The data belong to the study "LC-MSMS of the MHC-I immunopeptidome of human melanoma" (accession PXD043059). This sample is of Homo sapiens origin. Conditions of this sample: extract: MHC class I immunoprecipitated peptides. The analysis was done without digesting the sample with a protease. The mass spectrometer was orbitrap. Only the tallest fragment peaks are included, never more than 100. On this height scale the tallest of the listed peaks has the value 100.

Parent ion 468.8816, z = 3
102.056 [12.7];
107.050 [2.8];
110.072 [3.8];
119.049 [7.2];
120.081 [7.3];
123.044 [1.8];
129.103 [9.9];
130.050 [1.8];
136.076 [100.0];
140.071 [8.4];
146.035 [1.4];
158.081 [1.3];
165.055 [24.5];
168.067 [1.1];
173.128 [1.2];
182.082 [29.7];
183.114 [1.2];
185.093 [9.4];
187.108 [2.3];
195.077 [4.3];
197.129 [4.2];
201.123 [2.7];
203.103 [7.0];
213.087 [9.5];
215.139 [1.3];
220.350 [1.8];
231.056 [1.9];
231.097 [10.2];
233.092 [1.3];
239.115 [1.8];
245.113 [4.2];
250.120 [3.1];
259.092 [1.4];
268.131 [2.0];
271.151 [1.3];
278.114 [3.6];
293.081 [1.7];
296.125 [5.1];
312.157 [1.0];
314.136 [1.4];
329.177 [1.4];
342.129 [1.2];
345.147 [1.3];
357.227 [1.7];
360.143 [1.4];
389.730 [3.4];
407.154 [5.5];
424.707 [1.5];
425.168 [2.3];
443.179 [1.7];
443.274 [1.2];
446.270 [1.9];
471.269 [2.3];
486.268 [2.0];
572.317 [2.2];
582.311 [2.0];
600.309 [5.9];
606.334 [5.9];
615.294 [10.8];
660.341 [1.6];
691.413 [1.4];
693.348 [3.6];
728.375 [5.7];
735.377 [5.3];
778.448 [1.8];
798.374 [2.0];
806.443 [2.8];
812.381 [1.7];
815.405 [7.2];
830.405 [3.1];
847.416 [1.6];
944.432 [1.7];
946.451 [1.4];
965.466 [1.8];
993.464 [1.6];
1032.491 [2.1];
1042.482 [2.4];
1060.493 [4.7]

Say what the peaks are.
{"a1": 102.06, "Y immonium": 136.08, "int. SL-CO": 173.13, "y1": 182.08, "int. SL-H2O": 183.11, "int. SL": 201.12, "a2": 203.10, "b2-H2O": 213.09, "b2": 231.10, "int. NY-CO": 250.12, "int. EE": 259.09, "int. RN": 271.15, "int. NY": 278.11, "b3-H2O": 314.14, "int. TEE-H2O": 342.13, "y2": 345.15, "int. SLR": 357.23, "int. TEE": 360.14, "b4-H2O": 443.18, "int. SLRN": 471.27, "int. ESLR": 486.27, "y4": 615.29, "y5": 728.38, "y6-NH3": 798.37, "y6": 815.41, "y7": 944.43, "b8": 946.45, "b9-H2O": 1042.48, "b9": 1060.49}

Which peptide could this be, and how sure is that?
ETTEESLRNYY (99%)

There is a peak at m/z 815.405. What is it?
The identity of the m/z 815.405 peak is y6: the last 6 residues (SLRNYY), charge 1+.

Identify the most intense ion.
m/z 136.076: Y immonium, the immonium ion of tyrosine.